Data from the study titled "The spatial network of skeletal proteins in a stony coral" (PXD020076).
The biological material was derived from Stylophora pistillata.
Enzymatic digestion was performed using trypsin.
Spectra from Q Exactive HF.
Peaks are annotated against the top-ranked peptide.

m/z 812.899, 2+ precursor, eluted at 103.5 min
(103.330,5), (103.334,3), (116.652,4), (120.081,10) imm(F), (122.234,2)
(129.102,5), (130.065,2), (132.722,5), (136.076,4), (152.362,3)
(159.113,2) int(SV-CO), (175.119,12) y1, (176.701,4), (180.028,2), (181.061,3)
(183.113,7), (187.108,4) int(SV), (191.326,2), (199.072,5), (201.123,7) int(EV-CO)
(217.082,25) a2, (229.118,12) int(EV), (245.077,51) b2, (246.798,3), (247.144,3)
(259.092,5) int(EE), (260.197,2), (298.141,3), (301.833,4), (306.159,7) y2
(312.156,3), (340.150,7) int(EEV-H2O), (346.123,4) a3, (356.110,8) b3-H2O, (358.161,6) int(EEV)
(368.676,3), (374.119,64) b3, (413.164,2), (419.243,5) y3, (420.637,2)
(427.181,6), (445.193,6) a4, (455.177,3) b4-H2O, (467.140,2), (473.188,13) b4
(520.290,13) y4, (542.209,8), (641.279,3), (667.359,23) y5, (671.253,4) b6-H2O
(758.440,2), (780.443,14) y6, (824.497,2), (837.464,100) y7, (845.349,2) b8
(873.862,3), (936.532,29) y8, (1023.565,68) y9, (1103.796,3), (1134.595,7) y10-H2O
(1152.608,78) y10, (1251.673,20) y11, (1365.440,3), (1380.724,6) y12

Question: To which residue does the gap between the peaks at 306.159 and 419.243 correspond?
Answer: Observed 113.084, residue mass 113.084, matched to leucine or isoleucine (L/I).

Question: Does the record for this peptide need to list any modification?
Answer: No modifications to list.

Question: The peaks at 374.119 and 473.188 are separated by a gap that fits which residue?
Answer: A gap of 99.069 fits valine (V), residue mass 99.068.

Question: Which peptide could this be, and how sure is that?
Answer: {"DEEVESVGLFTLMR": "99%"}

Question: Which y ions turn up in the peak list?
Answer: y1, y2, y3, y4, y5, y6, y7, y8, y9, y10, y11 and y12.

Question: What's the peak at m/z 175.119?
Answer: The peak at m/z 175.119 belongs to y1, i.e. the last residue (R), charge 1+.

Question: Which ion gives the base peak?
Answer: At m/z 837.464 the ion is y7, which denotes the last 7 residues (GLFTLMR), charge 1+.